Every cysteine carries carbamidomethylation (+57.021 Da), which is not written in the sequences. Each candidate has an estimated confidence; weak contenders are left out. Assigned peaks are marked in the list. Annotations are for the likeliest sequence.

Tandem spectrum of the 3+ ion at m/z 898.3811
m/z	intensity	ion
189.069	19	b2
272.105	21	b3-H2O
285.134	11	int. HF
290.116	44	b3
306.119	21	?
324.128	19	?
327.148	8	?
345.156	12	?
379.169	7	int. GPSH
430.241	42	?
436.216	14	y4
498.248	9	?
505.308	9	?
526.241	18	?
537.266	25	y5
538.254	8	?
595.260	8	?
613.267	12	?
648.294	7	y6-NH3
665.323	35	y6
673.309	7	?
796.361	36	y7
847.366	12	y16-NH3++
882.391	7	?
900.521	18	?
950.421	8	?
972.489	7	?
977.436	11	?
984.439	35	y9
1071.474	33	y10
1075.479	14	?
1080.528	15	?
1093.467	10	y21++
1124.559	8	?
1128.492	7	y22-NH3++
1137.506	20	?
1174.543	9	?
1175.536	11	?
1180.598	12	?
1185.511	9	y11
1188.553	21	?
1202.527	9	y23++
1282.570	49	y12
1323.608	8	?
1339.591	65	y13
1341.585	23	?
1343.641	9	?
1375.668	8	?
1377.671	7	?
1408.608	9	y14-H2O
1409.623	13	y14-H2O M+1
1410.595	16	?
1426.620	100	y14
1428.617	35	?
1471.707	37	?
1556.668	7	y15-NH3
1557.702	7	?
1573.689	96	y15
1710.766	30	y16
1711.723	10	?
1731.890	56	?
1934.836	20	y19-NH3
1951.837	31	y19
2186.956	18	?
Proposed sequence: MGTMSSFGPSHFSGPNSSTMQTSSSR (very high, 99%)
Explained intensity: 57%
Bonds covered: 16 of 25
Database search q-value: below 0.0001
Protein: Putative heat shock protein (G4V8X9)
Position in protein: 139-164
Neutral mass: 2692.121 Da
Stretches of unproven order: M1-G2, M4-S5, S6-F7, G8-S10, S18-T19, S23-R26

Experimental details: Taxonomy: Schistosoma mansoni. Conditions of this sample: material: male head; time: adult, 45 days after mouse infection; sex: male. Cleaved with trypsin.